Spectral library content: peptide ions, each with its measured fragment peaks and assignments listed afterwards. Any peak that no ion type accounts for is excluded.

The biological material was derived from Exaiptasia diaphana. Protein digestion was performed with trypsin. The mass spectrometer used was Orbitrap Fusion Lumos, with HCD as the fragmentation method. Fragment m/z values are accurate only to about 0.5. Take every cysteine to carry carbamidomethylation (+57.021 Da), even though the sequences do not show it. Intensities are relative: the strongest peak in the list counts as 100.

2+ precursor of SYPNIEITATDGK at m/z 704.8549
(136.11, 54) <imm(Y)>
(147.14, 45) <y1>
(204.20, 40) <y2>
(223.13, 100) <a2>
(233.16, 33) <b2-H2O>
(420.27, 52) <y4>
(491.22, 31) <y5>
(579.69, 82) <y11²⁺>
(592.22, 69) <y6>
(593.20, 26) <y6 13C>
(686.32, 34) <b6-H2O>
(834.35, 93) <y8>
(835.34, 27) <y8 13C>
(947.35, 69) <y9>
(948.35, 39) <y9 13C>
(1061.42, 42) <y10>
(1062.40, 28) <y10 13C>
(1158.45, 59) <y11>
(1159.47, 36) <y11 13C>
Estimated confidence: 0.99

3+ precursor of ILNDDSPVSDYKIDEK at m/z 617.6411
(129.03, 49) <y1-H2O>
(136.00, 26) <imm(Y)>
(147.04, 30) <y1>
(199.09, 100) <a2>
(227.09, 29) <b2>
(258.06, 24) <y2-H2O>
(276.15, 22) <y2>
(471.21, 18) <b9²⁺>
(486.21, 32) <y4-H2O>
(504.21, 25) <y4>
(553.22, 19) <b5-H2O>
(597.30, 46) <y10²⁺>
(640.73, 16) <y11²⁺>
(698.18, 23) <y12²⁺>
(795.27, 21) <y6>
(812.93, 50) <y14²⁺>
(869.40, 31) <y15²⁺>
(997.32, 29) <y8>
(1193.46, 27) <y10>
(1194.38, 16) <y10 13C>
Estimated confidence: 0.99

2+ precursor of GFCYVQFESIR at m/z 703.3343
(120.05, 61) <imm(F)>
(136.06, 65) <imm(Y)>
(175.11, 48) <y1>
(177.07, 51) <a2>
(187.07, 32) <b2-H2O>
(205.07, 23) <b2>
(288.10, 28) <y2>
(365.04, 43) <b3>
(375.20, 46) <y3>
(390.15, 20) <y6²⁺>
(504.23, 28) <y4>
(601.24, 40) <y9²⁺>
(651.26, 56) <y5>
(652.28, 26) <y5 13C>
(694.52, 24) <parent-H2O²⁺>
(779.31, 89) <y6>
(780.30, 35) <y6 13C>
(878.39, 100) <y7>
(879.38, 52) <y7 13C>
(1041.39, 83) <y8>
(1042.38, 53) <y8 13C>
(1201.44, 29) <y9>
Estimated confidence: 0.99

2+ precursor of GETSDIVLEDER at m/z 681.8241
(159.02, 46) <a2>
(175.07, 32) <y1>
(187.06, 60) <b2>
(288.02, 25) <b3>
(304.14, 72) <y2>
(419.08, 21) <y3>
(472.17, 21) <b5-H2O>
(548.19, 33) <y4>
(585.21, 19) <b6-H2O>
(661.23, 92) <y5>
(662.24, 30) <y5 13C>
(702.26, 16) <b7>
(760.31, 100) <y6>
(761.31, 44) <y6 13C>
(873.32, 46) <y7>
(874.36, 25) <y7 13C>
(988.39, 47) <y8>
(989.42, 21) <y8 13C>
(1075.40, 49) <y9>
(1076.36, 34) <y9 13C>
(1176.41, 25) <y10>
Estimated confidence: 0.99

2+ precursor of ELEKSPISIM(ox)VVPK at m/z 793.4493
(129.10, 84) <y1-H2O>
(147.10, 27) <y1>
(215.06, 34) <a2>
(225.08, 14) <b2-H2O>
(226.12, 28) <y2-H2O>
(243.12, 27) <b2>
(244.12, 100) <y2>
(343.13, 18) <y3>
(372.08, 15) <b3>
(569.20, 22) <b5-H2O>
(587.21, 29) <b5>
(588.20, 14) <b5 13C>
(589.32, 12) <y5>
(656.28, 13) <a6>
(784.53, 35) <parent-H2O²⁺>
(789.42, 17) <y7>
(884.34, 14) <b8>
(902.40, 14) <y8>
(997.49, 17) <b9>
(999.42, 51) <y9>
(1000.41, 37) <y9 13C>
(1086.47, 36) <y10>
(1087.49, 21) <y10 13C>
Estimated confidence: 0.99